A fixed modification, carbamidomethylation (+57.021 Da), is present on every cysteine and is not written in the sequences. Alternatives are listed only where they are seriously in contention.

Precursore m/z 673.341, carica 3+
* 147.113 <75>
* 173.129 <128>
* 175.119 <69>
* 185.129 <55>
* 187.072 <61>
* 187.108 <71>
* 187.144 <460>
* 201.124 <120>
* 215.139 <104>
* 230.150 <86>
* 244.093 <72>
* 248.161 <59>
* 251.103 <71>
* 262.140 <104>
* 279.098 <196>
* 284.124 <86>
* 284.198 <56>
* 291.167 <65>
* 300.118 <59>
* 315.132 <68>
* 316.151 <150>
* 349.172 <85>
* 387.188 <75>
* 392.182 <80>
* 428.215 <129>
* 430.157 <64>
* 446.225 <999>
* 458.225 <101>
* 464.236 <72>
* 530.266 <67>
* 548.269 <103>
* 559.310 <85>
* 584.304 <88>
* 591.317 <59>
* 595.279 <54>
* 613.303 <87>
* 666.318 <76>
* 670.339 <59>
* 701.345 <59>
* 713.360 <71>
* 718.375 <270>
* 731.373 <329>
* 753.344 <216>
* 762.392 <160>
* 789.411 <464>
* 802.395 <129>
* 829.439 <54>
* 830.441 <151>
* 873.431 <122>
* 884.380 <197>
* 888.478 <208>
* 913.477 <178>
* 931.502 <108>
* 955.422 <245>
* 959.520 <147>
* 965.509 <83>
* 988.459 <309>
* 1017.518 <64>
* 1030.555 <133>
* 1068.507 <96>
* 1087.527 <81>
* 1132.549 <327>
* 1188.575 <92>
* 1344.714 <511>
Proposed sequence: TKAPADFVTVDADQIPSDK
Assignment confidence: confident, 99%
Modified residues: none
Calculated mass: 2017.0004 Da
Explained intensity: 41%
Bond coverage: 13 of 18
From protein: Phosphoglycerate kinase (pgk, A0ABY3ZB14)
Measured neutral mass: 2017.001 Da
Order not fixed by the main ion series: T1-K2, A3-D6, D13-Q14
Peak labels: {"147.113": "y1", "230.150": "b2", "262.140": "y2", "284.124": "int PAD", "300.118": "int PSD", "315.132": "int ADQ", "316.151": "int TVD", "349.172": "y3", "387.188": "int TVDA", "428.215": "y4-H2O", "430.157": "int DADQ", "446.225": "y4", "559.310": "y5", "584.304": "b6", "670.339": "y6-NH3", "713.360": "b7-H2O", "731.373": "b7", "802.395": "y7", "830.441": "b8", "873.431": "y8", "913.477": "b9-H2O", "988.459": "y9", "1030.555": "b10", "1087.527": "y10", "1188.575": "y11"}

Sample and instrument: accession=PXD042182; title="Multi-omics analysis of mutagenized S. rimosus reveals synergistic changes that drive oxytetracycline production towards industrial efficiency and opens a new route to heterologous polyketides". The sample is from Streptomyces rimosus subsp. rimosus. Recorded for this sample: material: cells. Cleavage enzyme: trypsin. Note that the instrument was Q Exactive HF. Fragment m/z values are singly charged equivalents where a charge could be assigned, and as recorded otherwise.